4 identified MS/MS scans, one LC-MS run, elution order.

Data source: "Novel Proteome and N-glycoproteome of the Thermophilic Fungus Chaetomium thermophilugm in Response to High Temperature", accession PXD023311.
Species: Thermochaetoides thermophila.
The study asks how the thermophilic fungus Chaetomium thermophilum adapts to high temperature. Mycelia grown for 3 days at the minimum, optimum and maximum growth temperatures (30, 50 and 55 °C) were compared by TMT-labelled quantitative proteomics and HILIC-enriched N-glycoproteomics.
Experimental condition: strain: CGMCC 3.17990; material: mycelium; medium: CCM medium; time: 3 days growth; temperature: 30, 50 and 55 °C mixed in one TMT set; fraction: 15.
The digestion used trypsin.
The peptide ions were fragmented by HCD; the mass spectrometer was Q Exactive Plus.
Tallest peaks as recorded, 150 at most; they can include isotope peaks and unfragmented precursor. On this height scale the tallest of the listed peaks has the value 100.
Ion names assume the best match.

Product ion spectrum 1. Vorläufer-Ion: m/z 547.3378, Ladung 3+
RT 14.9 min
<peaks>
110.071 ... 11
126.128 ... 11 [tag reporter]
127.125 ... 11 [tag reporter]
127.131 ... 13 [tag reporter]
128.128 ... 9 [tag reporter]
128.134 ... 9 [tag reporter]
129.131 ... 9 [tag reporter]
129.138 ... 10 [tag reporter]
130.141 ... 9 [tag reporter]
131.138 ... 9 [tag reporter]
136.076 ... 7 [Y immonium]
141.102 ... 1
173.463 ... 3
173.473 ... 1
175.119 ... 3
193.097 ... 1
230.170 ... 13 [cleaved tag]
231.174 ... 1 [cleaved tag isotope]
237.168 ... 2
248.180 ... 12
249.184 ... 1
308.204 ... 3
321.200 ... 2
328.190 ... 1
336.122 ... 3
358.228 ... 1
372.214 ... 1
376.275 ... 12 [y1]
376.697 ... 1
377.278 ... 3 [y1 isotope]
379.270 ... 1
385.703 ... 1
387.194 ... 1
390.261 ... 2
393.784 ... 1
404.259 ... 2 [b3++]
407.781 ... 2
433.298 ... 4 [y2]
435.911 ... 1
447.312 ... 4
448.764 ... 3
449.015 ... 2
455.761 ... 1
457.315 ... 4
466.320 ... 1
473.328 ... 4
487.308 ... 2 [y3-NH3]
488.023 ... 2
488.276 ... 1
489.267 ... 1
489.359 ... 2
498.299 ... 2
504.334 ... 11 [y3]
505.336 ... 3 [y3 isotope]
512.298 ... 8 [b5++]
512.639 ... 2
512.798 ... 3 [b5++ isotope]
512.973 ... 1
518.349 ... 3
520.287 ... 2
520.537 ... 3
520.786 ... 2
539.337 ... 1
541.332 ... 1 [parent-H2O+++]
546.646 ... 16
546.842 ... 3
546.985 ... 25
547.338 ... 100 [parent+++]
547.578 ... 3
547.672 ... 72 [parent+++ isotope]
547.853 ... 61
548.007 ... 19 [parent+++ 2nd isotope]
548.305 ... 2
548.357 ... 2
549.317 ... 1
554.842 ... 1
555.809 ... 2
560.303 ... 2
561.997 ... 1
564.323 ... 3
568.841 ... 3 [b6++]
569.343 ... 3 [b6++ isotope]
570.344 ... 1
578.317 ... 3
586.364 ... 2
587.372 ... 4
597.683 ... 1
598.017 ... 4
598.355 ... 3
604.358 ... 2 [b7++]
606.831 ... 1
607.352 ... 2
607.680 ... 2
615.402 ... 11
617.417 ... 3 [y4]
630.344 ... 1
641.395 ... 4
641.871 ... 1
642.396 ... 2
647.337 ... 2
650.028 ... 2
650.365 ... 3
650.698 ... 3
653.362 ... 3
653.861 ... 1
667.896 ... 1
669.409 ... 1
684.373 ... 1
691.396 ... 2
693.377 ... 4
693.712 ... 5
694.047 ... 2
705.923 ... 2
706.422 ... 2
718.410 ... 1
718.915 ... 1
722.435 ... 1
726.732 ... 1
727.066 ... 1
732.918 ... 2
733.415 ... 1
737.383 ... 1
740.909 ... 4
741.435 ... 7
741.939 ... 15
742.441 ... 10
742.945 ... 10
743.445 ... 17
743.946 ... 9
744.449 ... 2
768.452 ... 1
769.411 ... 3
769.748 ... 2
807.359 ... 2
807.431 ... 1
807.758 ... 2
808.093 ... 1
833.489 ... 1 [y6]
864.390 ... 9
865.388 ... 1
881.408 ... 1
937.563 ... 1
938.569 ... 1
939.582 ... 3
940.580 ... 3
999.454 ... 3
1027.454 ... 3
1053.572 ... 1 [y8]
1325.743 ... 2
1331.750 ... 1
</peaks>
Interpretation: (+229.16)-K(+229.16)GYSELAGK(+229.16)
Confidence in the match: 0.99
Probably mixed in: (+229.16)-VC(+57.02)ASC(+57.02)GYPAAK(+229.16)/3 at m/z 547.95, with y2 447.312, b2 489.267, y3 518.349, b3 560.303, y4 615.402, b4 647.337, b6 864.390, b7 1027.454

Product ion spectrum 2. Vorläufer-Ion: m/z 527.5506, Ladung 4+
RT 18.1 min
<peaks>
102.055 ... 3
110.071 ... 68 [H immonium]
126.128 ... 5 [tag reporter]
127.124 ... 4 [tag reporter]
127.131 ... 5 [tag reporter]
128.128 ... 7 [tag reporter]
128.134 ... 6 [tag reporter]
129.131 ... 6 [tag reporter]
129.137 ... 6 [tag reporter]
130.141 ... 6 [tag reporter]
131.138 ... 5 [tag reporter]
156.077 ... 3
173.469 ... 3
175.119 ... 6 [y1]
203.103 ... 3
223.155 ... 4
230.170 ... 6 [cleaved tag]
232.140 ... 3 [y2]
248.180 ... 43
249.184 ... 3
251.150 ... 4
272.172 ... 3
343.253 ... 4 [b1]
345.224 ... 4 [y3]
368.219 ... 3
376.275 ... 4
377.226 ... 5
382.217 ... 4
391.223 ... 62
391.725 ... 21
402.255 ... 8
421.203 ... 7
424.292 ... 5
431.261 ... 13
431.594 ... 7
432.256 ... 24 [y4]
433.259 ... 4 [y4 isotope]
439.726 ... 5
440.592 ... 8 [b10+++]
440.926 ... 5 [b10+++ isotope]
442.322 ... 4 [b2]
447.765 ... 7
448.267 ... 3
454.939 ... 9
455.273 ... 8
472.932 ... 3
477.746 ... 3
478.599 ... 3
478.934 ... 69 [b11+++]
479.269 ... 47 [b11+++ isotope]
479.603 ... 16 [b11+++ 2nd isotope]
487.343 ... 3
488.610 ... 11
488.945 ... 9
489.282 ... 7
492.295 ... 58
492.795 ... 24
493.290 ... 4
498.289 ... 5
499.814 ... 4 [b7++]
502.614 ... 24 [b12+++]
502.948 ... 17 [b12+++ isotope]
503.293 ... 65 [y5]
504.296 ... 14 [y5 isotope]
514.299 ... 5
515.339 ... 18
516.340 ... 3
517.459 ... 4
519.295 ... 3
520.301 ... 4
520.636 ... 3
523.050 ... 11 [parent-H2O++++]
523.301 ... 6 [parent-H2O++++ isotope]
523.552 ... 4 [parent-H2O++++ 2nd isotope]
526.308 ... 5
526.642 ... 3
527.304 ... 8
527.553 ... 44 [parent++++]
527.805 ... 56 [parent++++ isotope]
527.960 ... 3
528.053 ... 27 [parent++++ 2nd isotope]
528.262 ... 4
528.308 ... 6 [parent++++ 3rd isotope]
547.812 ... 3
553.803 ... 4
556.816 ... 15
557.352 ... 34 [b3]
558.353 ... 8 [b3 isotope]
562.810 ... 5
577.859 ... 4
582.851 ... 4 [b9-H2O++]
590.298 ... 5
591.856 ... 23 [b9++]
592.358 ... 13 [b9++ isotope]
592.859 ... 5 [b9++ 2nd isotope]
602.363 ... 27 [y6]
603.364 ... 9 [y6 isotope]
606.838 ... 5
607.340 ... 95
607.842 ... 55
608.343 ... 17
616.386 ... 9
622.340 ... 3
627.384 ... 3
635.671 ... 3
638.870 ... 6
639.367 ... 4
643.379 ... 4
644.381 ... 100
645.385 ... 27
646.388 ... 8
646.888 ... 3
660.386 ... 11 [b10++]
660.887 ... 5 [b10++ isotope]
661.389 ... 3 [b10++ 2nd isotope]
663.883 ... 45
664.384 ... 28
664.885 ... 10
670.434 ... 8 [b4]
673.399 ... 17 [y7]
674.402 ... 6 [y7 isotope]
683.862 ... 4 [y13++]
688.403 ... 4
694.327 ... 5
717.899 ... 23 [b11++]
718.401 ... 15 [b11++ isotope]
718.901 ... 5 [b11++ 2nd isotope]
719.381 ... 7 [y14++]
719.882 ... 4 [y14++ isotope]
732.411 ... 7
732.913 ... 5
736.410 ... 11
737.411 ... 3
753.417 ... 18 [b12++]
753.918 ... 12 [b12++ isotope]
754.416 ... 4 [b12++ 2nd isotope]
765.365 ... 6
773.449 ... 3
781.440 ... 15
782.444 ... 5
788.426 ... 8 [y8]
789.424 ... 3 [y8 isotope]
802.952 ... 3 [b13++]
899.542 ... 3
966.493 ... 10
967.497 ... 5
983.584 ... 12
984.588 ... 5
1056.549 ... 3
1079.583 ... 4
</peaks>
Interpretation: (+229.16)-IVDIATRPSHDAVASIGR
Confidence in the match: 0.99

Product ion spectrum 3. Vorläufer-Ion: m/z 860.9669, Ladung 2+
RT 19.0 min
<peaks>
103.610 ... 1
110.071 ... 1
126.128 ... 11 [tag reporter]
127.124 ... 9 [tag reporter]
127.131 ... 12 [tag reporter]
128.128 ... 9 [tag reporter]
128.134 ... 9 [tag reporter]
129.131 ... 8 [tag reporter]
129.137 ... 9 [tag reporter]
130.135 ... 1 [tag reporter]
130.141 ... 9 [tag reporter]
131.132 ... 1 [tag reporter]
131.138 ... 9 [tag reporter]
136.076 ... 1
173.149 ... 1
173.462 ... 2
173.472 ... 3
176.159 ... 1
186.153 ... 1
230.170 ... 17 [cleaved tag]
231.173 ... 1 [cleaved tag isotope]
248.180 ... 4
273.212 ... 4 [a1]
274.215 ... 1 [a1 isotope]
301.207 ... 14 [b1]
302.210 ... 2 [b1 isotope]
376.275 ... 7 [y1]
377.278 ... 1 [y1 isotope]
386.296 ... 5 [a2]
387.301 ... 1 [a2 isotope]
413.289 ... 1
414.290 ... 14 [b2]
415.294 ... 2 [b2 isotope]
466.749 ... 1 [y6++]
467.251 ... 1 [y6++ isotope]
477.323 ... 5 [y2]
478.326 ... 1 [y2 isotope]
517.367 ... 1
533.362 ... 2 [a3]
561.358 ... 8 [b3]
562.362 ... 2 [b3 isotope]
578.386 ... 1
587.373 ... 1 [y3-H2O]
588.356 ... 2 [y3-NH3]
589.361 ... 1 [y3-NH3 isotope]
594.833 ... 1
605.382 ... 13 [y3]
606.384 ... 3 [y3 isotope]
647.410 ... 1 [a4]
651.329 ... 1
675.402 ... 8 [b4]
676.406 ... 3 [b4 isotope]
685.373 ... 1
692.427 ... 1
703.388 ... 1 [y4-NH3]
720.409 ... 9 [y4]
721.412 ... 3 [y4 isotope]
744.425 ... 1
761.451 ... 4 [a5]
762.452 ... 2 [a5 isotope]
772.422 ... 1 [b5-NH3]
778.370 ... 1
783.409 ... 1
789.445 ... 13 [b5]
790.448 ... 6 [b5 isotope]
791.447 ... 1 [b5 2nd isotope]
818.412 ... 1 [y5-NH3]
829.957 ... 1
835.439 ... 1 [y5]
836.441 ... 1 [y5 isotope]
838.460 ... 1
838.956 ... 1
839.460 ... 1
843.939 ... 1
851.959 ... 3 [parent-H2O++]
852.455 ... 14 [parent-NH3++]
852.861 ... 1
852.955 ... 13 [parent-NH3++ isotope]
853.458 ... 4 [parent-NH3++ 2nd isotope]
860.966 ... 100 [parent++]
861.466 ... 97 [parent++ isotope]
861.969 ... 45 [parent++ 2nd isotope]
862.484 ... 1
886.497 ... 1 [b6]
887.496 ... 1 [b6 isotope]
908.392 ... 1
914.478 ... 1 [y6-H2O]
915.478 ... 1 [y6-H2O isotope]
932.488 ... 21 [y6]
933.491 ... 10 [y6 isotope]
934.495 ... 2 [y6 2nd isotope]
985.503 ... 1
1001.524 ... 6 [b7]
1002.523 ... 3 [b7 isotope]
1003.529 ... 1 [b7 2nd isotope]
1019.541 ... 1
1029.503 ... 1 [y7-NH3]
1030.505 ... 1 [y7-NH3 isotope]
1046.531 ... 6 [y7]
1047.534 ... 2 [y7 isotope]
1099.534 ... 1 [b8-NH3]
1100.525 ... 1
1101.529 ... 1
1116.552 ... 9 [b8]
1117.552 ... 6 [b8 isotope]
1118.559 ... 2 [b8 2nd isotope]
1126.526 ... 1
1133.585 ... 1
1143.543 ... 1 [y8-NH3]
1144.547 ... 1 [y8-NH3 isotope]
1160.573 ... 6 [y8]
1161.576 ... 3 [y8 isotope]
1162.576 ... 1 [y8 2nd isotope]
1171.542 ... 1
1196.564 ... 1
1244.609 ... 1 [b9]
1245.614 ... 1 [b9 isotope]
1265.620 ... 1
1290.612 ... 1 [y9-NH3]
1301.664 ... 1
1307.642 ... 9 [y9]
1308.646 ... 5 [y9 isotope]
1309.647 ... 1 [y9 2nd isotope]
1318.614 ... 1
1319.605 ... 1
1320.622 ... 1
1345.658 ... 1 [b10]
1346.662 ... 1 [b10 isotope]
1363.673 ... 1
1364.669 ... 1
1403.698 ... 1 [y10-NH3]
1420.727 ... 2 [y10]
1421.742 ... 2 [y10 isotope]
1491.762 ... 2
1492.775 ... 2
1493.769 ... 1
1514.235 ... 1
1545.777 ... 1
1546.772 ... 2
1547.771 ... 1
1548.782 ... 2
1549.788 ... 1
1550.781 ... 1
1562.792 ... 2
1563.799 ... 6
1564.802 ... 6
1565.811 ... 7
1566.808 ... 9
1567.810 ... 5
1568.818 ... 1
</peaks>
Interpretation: (+229.16)-AIFNNPDDQTK(+229.16)
Confidence in the match: 0.99

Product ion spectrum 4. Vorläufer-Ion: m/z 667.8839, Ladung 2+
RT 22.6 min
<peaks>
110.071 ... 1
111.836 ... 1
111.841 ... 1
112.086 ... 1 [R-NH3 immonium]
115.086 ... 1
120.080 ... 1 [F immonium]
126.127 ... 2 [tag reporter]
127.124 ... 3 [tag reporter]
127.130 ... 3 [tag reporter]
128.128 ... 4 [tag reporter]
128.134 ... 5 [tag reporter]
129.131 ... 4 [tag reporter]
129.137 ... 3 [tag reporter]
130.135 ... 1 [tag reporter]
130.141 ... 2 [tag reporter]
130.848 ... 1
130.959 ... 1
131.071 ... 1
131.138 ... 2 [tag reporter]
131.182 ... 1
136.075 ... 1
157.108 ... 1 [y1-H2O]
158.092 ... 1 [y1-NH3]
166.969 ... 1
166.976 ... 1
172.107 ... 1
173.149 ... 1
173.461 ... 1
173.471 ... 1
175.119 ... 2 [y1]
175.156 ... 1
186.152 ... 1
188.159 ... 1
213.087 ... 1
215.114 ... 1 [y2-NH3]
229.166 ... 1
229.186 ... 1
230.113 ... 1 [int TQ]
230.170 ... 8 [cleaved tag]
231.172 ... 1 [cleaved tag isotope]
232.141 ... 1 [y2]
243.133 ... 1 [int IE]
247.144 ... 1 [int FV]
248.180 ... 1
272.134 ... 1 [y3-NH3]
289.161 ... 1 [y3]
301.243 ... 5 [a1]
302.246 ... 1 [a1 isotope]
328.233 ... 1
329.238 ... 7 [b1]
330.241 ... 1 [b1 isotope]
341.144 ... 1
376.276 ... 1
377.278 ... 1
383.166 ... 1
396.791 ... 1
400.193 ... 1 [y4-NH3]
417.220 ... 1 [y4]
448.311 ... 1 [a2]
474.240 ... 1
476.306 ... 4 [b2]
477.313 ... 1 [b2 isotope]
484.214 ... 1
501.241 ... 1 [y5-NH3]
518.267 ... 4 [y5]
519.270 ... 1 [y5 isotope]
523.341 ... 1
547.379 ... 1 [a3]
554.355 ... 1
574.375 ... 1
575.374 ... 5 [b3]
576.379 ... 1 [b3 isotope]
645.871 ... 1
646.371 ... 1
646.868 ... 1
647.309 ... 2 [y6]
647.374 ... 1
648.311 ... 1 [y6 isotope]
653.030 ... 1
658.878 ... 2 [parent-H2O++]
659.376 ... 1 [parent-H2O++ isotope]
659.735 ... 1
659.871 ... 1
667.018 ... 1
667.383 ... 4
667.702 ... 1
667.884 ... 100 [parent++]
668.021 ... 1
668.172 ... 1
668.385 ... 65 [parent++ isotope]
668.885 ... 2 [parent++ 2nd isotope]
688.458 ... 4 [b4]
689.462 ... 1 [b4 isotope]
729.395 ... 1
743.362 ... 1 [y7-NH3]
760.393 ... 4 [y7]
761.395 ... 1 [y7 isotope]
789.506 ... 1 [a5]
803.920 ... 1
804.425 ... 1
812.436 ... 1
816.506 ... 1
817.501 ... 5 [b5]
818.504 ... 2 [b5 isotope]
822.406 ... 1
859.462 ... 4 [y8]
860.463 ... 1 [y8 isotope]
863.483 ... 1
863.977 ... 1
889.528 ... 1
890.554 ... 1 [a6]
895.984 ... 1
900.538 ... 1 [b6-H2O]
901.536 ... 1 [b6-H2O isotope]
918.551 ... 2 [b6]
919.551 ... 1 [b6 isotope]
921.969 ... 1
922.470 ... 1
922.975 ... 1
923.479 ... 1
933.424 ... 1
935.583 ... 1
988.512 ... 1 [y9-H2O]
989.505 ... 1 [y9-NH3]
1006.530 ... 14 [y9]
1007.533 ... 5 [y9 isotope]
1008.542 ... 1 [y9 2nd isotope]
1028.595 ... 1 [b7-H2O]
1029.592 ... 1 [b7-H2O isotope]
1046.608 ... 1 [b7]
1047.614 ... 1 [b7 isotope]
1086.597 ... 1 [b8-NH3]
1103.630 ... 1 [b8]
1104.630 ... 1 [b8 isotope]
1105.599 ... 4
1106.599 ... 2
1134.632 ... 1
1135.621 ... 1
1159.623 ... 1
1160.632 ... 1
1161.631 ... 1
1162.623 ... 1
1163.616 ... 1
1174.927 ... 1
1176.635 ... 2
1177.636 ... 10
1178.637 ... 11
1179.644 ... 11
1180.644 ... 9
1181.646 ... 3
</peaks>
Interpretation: (+229.16)-VFVIETQGGR
Confidence in the match: 0.99